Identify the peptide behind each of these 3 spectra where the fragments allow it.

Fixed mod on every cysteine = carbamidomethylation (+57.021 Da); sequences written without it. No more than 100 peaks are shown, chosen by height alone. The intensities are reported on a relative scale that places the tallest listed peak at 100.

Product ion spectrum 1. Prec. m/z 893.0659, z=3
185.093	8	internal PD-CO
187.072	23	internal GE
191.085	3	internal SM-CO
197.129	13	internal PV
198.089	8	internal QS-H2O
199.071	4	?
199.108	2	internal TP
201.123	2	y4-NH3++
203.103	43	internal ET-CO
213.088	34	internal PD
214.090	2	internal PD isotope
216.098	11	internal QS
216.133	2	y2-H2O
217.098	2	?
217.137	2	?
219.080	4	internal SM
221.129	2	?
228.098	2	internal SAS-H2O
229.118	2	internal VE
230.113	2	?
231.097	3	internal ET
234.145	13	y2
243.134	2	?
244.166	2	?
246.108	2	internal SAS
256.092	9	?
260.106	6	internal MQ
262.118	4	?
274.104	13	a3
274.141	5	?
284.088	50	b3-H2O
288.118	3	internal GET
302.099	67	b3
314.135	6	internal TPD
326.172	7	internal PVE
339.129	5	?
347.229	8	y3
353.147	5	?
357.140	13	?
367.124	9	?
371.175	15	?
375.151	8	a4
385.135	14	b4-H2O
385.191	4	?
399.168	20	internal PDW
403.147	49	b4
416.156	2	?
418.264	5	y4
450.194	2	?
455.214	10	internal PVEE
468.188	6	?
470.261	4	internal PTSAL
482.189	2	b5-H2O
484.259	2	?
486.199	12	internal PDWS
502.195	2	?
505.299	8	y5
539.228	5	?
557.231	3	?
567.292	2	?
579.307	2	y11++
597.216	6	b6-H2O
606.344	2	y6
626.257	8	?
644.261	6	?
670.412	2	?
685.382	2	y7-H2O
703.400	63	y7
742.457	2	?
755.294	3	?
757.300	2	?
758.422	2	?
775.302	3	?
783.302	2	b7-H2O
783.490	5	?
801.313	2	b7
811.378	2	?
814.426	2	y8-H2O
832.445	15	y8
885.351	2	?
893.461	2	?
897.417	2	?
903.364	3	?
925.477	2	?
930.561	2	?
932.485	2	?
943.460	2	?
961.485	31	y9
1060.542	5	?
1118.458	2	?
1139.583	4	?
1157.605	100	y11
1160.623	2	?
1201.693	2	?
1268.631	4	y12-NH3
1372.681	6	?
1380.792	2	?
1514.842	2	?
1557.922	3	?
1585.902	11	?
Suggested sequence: (fo)-SGETPDWSASMQSQPVEEPTSALSK (85%)
Calculated mass: 2676.1861 Da | Precursor mass error: -3.8 ppm | Matched intensity: 78% | Protein: PRO11 (pro11, A0A8S8ZGG8) | Measured neutral mass: 2676.176 Da

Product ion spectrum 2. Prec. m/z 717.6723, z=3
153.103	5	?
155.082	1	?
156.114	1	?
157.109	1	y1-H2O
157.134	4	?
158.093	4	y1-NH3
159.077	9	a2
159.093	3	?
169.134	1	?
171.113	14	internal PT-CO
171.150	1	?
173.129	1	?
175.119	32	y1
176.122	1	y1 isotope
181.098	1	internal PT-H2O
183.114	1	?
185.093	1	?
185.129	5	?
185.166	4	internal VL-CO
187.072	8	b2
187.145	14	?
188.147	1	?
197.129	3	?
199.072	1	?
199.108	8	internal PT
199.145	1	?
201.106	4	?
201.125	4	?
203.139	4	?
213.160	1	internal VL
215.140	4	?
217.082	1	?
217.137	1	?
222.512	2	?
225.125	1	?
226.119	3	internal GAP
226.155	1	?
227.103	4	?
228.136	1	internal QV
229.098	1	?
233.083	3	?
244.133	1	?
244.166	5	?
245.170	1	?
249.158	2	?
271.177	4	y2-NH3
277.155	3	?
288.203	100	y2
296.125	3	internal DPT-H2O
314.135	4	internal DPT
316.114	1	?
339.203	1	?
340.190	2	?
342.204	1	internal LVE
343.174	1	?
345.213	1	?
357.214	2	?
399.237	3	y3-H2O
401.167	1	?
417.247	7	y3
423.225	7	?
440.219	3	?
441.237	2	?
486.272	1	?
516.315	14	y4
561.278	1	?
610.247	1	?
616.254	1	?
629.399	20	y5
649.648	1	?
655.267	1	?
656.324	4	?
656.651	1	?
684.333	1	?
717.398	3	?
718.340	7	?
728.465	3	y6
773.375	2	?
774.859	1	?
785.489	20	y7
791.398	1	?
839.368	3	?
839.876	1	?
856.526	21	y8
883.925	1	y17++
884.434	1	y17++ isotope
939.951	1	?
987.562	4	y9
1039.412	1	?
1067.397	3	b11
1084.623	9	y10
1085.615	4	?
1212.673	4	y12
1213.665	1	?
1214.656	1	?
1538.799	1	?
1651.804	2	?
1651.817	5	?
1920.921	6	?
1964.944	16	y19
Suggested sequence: ADPTDSSQVGAPMAGVLVELR with a calcium ion in place of two protons (+37.947 Da); the site is not settled (90%)
Protein: Pyruvate carboxylase (SMACR_05967, A0A8S8ZUM7) | Measured neutral mass: 2149.995 Da

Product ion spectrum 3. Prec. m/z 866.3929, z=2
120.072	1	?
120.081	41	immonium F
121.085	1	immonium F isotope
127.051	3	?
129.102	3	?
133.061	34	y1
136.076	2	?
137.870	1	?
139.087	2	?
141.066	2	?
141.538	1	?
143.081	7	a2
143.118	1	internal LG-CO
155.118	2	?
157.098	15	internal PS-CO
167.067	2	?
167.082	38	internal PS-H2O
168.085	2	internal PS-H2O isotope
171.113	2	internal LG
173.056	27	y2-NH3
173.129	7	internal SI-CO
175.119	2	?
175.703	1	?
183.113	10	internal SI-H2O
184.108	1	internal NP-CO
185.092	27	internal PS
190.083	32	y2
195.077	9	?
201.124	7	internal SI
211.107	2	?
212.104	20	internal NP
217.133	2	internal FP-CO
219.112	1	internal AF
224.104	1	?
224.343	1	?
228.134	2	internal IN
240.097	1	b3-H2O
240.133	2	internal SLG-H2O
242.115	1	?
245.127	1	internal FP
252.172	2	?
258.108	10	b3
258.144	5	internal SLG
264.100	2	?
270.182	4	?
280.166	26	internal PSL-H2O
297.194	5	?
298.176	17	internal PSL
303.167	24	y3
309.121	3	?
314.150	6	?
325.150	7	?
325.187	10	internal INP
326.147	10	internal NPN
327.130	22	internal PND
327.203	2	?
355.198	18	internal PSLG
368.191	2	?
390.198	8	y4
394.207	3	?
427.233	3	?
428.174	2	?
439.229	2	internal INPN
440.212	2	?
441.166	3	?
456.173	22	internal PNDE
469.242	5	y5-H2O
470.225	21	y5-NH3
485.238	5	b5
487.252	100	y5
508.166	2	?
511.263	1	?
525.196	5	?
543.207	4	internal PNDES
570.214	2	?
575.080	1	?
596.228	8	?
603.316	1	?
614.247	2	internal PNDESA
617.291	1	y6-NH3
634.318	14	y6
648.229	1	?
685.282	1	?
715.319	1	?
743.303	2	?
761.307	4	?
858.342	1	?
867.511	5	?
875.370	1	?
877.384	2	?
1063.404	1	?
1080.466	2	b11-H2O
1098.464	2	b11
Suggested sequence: (fo)-AASINPNDESAFPSLGN (65%); AASINPNDES(fo)AFPSLGN (15%); AAS(fo)INPNDESAFPSLGN (5%)
The peaks do not settle the modification site.
Protein: Hyaluronan/mRNA-binding protein domain-containing protein (SMACR_05296, A0A8S8ZNC7) | Measured neutral mass: 1730.771 Da

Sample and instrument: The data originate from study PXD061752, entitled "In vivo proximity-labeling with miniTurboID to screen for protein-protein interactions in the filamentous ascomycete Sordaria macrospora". Organism of origin: Sordaria macrospora. Proximity labeling (BioID) with a smaller miniTurboID biotin ligase was tested in the filamentous fungus Sordaria macrospora, using the STRIPAK interactor SCI1 as bait. Strains expressing SCI1-TurboID, SCI1-miniTurboID (complementing a sci1 deletion) or free TurboID (control) were grown in three biological replicates, and biotinylated proteins were enriched and identified by label-free LC-MS. Protein digestion was performed with trypsin. The instrument was Q Exactive HF. Peaks come from MaxQuant's processed lists, in which most multiply charged fragments are given as 1+.